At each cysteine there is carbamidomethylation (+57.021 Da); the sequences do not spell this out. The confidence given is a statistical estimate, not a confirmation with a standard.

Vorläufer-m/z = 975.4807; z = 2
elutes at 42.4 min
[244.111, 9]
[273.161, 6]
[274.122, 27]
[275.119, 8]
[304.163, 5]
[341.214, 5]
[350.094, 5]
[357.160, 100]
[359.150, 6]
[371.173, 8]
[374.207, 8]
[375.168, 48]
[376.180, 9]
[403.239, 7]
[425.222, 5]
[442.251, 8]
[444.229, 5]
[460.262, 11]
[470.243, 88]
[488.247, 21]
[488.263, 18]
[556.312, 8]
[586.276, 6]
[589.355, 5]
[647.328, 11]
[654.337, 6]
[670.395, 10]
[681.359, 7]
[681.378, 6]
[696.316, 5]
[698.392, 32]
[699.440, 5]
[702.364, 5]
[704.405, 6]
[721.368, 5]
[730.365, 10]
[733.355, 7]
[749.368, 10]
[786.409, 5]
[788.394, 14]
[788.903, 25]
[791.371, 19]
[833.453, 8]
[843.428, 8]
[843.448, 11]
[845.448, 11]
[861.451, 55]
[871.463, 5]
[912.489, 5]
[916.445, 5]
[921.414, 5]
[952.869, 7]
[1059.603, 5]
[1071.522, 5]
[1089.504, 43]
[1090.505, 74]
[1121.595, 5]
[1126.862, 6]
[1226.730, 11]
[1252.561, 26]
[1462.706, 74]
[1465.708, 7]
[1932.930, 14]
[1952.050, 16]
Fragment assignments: 304.16 y2 +ER; 921.41 y8; 1089.50 y10 +PA; 1252.56 y11 +Y; 1462.71 y13 +PL; 788.39 y14++ +L; 274.12 b2 +CL; 375.17 b3 +T; 488.25 b4 +L; 698.39 b6 +PL; 861.45 b7 +Y; 357.16 b3-H2O; 470.24 b4-H2O; 843.45 b7-H2O; 460.26 a4; 670.40 a6; 374.21 PLY internal
Candidate: CLTLPLYPAMTNGDVER, probability 0.90
PTMs: only the fixed ones; Calculated monoisotopic mass: 1948.9387 Da; Mass error: +4.2 ppm; Protein match: WecE-family cell wall biogenesis enzyme (CCNA_00234, A0A0H3C5G4); Observed mass: 1948.947 Da

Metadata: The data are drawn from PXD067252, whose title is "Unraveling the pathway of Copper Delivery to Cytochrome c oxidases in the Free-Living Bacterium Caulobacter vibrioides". The sample is from Caulobacter vibrioides NA1000. Conditions of this sample: strain: NA1000; material: whole cells. Proteolysis: trypsin. What were the spectra measured on? timsTOF Pro.